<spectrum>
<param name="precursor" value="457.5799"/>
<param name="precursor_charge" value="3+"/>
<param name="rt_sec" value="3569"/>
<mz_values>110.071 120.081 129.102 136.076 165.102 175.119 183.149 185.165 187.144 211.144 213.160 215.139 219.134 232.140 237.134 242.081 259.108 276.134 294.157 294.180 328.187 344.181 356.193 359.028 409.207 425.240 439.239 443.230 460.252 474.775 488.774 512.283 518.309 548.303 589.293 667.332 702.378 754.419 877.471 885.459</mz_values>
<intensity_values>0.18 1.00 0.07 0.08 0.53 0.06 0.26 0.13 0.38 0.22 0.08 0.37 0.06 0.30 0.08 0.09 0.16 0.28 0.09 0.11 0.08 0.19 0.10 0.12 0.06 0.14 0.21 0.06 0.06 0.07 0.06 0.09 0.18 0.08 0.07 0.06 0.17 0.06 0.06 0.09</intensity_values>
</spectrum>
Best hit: FQPLMK[+114.0429]GVHVT (confident)
Modified residues: a diglycine remnant of ubiquitin on K6 | Chemical formula: C62H99N17O16S | Monoisotopic mass: 1369.7176 Da | Precursor error: +0.2 ppm | Bond coverage: 6 of 10 | Neutral mass: 1369.718 Da
Peak assignments: 110.07 = H immonium, 120.08 = F immonium, 219.13 = y2, 259.11 = b2-NH3, 276.13 = b2, 294.16 = GVH internal, 356.19 = y3, 443.23 = y7^2, 512.28 = y5, 548.30 = y9^2, 754.42 = y6, 885.46 = y7

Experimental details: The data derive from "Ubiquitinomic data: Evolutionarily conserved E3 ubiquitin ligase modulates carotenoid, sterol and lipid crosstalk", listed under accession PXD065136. The analysed material came from Phaffia rhodozyma. Conditions of this sample: strain: CBS 6938; genotype: wild type; material: cells; time: 12 h culture; extract: K-ε-GG ubiquitin remnant peptide enrichment. Digestion was done with trypsin. The instrument in this experiment was Q Exactive HF-X; ions were fragmented by HCD.